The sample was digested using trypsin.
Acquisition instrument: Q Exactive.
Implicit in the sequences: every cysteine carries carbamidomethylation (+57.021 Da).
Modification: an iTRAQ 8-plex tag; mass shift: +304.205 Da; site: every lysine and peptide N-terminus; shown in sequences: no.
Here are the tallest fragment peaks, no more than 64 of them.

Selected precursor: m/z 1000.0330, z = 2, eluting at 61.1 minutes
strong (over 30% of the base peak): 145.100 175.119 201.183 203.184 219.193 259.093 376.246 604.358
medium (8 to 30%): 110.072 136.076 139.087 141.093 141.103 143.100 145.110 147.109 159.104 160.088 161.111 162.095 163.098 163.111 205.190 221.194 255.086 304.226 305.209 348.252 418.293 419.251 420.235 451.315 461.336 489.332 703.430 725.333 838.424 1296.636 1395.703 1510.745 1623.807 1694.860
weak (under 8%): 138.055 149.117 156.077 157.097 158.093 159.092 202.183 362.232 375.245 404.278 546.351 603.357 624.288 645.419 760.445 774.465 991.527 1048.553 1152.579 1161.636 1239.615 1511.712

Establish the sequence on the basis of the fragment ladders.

Precursor m/z = 1000.0330, charge = 2+, neutral mass = 1998.051 Da.

The y-ion series, read from the C-terminus, with a start of 19.018 (water plus a proton):
y1 175.119: +156.101 = R
y ion 624.288: +449.169 = an open gap
y ion 725.333: +101.045 = T
y ion 838.424: +113.091 = L/I
y ion 1152.579: +314.155 = possibly Q + W
y ion 1239.615: +87.036 = S
y ion 1296.636: +57.021 = G
y ion 1395.703: +99.067 = V
y ion 1510.745: +115.042 = D
Difference between MH+ and the last y ion: 488.31 = possibly A + L/I, after taking off the terminal +304.21

b ions: N-terminus first, starting mass one proton (1.007):
b1 376.246: +375.239 = A with the terminal +304.21
b2 489.332: +113.086 = L/I
b3 604.358: +115.026 = D
b4 703.430: +99.072 = V
b5 760.445: +57.015 = G
b ion 991.527: +231.082 = possibly A + C(+57.02)
b ion 1048.553: +57.026 = G
b ion 1161.636: +113.083 = L/I

Given the precursor mass, the b ion at 991.527 and the y ion at 1152.579 break bonds that are 144.04 apart: possibly G + S

Partial sequence: ALDVGS<144.04>GLLT<449.169>R. L is written for L/I.

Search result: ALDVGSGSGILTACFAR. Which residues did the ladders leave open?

144.04 = GS (calculated 144.053)
449.169 = AC[+57.0215]FA (calculated 449.173)
Its calculated mass is 1998.051 Da, and the precursor gives 1998.051.

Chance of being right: 99%
Identified fragments:
ion	m/z
y1-NH3	158.093
y1	175.119
intact tag	305.209
a1	348.252
b1	376.246
a2	461.336
b2	489.332
b3	604.358
y5	624.288
b4	703.430
y6	725.333
b5	760.445
y7	838.424
b8	991.527
b9	1048.553
y11	1152.579
b10	1161.636
y12	1239.615
y13	1296.636
y14	1395.703
y15	1510.745
y16	1623.807